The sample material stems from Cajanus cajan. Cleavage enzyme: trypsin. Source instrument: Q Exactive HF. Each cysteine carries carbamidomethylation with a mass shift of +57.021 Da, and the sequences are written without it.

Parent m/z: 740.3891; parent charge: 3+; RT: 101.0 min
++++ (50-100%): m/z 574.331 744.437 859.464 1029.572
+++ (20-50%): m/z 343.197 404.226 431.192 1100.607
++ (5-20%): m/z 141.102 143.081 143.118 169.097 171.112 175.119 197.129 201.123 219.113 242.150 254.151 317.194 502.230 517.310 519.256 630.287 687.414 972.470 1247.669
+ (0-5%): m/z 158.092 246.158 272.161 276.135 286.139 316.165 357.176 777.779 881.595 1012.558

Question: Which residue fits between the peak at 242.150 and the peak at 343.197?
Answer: The gap comes to 101.047. The residue that fits is threonine (T), residue mass 101.048.

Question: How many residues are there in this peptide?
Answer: Residue count: 23.

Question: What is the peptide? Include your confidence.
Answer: AAVTPAFDAQFAGLN[Deamidated]GLGISAAR
Estimated confidence: 0.99

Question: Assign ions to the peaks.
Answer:
* 141.102 = internal-PA-CO
* 143.081 = b2
* 143.118 = internal-AV-CO
* 158.092 = y1-NH3
* 169.097 = internal-PA
* 171.112 = internal-AV
* 175.119 = y1
* 201.123 = internal-VT
* 219.113 = internal-AF
* 242.150 = b3
* 246.158 = y2
* 254.151 = internal-AVT-H2O
* 272.161 = internal-AVT
* 276.135 = internal-QF
* 286.139 = internal-GLN[Deamidated]
* 316.165 = internal-PAF
* 317.194 = y3
* 343.197 = b4
* 357.176 = internal-AGLN[Deamidated]
* 404.226 = y4
* 431.192 = internal-PAFD
* 502.230 = internal-PAFDA
* 517.310 = y5
* 574.331 = y6
* 630.287 = internal-PAFDAQ
* 687.414 = y7
* 744.437 = y8
* 859.464 = y9
* 1029.572 = y11
* 1100.607 = y12
* 1247.669 = y13

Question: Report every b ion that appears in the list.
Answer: b2, b3 and b4.

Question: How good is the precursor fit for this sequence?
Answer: The theoretical value, m/z 740.3867, yields a relative error of +3.3 ppm.

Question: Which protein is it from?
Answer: Germin-like protein (KK1_004124, A0A151SSR9), residues 66 to 88.